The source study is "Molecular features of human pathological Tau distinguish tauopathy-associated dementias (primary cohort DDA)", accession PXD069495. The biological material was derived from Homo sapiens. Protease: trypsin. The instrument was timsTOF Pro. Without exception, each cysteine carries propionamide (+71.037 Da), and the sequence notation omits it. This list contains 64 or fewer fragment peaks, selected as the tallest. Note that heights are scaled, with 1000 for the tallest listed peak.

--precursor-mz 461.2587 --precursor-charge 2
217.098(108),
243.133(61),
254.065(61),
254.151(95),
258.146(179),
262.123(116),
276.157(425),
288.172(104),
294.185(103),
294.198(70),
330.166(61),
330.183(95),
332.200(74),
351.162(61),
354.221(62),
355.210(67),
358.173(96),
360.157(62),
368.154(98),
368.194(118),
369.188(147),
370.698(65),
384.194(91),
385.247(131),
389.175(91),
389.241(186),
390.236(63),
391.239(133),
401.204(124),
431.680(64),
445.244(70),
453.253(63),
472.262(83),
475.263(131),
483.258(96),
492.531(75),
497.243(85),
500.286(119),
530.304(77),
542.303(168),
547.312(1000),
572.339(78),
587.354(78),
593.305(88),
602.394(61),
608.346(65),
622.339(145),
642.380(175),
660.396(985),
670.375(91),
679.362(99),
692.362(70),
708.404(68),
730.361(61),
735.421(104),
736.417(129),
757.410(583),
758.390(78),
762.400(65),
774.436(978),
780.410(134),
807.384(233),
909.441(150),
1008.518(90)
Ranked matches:
- FNLSALEK (prob. 0.99)
PTMs: none | Calculated mass: 920.4967 Da | Matched intensity: 50% | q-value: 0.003 | Source protein: Acylamino-acid-releasing enzyme (APEH, P13798) | Location: 133-140 | Organism: Homo sapiens | Measured neutral mass: 920.503 Da | Order taken from the database: S4-A5, E7-K8
Peaks accounted for:
y2 276.16
y3 389.24
y5 547.31
y6 660.40
y7 774.44
b2 262.12
y2-H2O 258.15
y6-H2O 642.38
y7-NH3 757.41
int. LE 243.13
int. LSAL 385.25
int. SALE 401.20